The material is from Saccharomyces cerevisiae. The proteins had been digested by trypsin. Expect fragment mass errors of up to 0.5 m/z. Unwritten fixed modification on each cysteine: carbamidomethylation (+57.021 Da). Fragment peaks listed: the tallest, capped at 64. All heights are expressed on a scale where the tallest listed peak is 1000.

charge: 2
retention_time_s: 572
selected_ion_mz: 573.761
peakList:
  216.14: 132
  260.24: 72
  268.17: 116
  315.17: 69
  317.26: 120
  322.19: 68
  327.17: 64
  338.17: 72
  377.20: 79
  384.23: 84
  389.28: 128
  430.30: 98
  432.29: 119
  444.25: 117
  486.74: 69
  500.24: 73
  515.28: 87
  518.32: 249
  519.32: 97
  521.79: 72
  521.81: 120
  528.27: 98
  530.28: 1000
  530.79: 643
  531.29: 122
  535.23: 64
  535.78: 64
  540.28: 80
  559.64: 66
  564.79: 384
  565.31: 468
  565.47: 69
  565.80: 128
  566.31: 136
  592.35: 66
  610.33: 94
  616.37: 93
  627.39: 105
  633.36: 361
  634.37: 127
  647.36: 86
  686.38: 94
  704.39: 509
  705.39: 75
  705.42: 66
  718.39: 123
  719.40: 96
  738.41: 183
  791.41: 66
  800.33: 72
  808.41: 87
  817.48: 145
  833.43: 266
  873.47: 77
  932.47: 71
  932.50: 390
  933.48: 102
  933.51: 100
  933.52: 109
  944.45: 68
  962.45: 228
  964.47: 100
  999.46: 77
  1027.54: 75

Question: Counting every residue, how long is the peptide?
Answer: Peptide length = 10 residues.

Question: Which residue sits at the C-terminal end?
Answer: Lysine, symbol K.

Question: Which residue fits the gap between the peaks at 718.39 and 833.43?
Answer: The spacing comes out at 115.04. That corresponds to aspartate (D), residue mass 115.03.

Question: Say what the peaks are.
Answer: y2 260.24, y3 389.28, y4 518.32, y5 647.36, y6 718.39, y7 833.43, y8 962.45, y9++ 530.28, b5 500.24, y8-H2O 944.45, precursor-H2O++ 564.79, y4 isotope 519.32

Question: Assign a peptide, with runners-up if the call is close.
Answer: SPEDAEEELK
Confidence: high

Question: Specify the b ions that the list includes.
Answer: b5.